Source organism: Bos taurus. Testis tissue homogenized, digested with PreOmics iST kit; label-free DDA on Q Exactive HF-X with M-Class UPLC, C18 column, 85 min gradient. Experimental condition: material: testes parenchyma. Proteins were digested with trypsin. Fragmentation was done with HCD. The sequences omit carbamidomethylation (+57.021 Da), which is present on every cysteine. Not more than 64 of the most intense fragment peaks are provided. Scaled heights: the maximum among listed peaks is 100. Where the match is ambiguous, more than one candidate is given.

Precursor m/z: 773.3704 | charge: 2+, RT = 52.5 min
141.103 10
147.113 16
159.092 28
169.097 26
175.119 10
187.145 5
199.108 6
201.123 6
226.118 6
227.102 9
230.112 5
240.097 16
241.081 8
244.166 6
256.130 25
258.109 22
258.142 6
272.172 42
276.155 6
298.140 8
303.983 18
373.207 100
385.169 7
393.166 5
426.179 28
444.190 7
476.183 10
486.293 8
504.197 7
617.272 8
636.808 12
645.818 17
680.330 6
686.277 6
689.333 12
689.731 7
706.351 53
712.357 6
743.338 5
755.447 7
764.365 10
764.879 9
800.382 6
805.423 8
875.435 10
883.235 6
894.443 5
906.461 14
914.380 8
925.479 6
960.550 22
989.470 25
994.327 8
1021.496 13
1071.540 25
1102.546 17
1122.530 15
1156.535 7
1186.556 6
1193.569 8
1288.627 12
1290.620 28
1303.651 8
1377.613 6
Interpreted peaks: y1 147.113; y2 276.155; y3 373.207; y4 486.293; y7 875.435; y8 989.470; y9 1102.546; y10 1288.627; b2 258.109; b3 444.190; y2-H2O 258.142; b2-H2O 240.097; b2-NH3 241.081; b3-H2O 426.179; b7-H2O 914.380; a2 230.112; precursor-H2O++ 764.365; W immonium 159.092
Putative peptide: EQWLNNM(+15.99)QIPEK
Posterior probability: 0.99
Not ruled out: nothing close
Modified residues: oxidation on M7 | Elemental formula: C67H104N18O22S | Intensity explained: 38% | Bond coverage: 8 of 11 | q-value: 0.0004 | Protein: Spectrin beta chain (SPTBN1, A0A3Q1MXU7) | Observed mass: 1544.726 Da